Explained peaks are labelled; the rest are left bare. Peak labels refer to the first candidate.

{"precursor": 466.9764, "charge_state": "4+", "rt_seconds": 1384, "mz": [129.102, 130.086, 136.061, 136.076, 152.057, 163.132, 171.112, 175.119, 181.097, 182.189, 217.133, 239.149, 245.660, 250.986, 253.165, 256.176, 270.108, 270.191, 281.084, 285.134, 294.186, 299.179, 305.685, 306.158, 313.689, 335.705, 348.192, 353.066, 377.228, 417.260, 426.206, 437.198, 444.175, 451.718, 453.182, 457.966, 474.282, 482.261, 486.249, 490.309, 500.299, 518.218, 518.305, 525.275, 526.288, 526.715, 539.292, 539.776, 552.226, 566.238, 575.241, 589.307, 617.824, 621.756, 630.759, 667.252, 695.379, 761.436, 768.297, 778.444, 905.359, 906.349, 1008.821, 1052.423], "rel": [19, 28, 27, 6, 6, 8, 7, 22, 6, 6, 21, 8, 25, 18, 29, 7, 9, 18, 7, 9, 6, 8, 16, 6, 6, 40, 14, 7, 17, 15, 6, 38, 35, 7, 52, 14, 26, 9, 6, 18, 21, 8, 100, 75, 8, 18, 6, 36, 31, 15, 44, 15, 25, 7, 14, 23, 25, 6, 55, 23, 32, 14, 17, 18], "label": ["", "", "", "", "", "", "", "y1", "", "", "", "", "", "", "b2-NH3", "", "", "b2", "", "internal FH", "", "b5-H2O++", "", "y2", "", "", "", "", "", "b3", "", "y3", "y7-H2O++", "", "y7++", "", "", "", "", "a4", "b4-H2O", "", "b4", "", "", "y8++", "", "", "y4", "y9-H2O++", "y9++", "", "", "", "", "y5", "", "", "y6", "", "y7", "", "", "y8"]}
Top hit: LRFTPTPFHTDDMMR
Conf.: firm, 99%
Other contenders: nothing close
Modifications: none
Molecular formula: C82H125N23O23S2
Theoretical neutral mass: 1863.8760 Da
Mass error: +0.3 ppm
Share of listed intensity explained: 48%
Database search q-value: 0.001
Protein match: 5-aminolevulinate synthase (CCNA_01417, A0A0H3C6H4)
Organism: Caulobacter vibrioides
Observed mass: 1863.876 Da

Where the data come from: Taxon: Caulobacter vibrioides NA1000. Recorded for this sample: strain: NA1000; material: cells; genotype: wild type; time: exponential phase; medium: PYE; extract: SCX fraction, IMAC phosphopeptide enrichment. Cleaved with trypsin. The measurements used Q Exactive as the mass spectrometer and HCD for fragmentation.